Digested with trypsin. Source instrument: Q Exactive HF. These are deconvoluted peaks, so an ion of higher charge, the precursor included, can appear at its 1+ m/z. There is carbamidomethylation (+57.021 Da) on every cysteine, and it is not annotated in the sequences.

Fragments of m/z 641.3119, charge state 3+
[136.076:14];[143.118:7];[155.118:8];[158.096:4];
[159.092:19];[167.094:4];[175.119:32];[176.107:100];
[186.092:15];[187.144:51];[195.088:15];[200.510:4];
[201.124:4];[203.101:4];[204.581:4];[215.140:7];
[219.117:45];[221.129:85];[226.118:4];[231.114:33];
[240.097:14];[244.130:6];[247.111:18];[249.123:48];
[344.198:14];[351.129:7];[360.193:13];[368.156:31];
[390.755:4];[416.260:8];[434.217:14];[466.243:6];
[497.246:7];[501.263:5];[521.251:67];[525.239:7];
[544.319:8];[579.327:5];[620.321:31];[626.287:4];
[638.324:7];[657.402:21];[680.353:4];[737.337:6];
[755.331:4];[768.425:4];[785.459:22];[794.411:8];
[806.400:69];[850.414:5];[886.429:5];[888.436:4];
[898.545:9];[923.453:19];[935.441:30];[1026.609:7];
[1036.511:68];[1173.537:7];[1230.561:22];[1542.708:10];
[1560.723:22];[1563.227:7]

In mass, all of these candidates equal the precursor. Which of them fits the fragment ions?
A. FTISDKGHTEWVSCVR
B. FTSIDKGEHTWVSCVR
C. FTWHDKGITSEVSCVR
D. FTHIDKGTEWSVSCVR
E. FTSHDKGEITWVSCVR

A; FTISDKGHTEWVSCVR.

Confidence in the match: confident, 99%
Annotated peaks: 221.129 is a2; 806.400 is y6; 521.251 is y4; 187.144 is TI-CO internal; 249.123 is b2; 231.114 is b2-H2O; 175.119 is y1; 368.156 is HTE internal; 620.321 is y5; 935.441 is y7; 1560.723 is y13; 1230.561 is y10; 159.092 is Imm-W; 195.088 is GH internal; 434.217 is y3; 344.198 is b3-H2O; 1542.708 is y13-H2O; 1173.537 is y9; 215.140 is TI internal; 737.337 is y12 2+; 244.130 is DK internal; 886.429 is b8; 201.124 is IS internal; 167.094 is GH-CO internal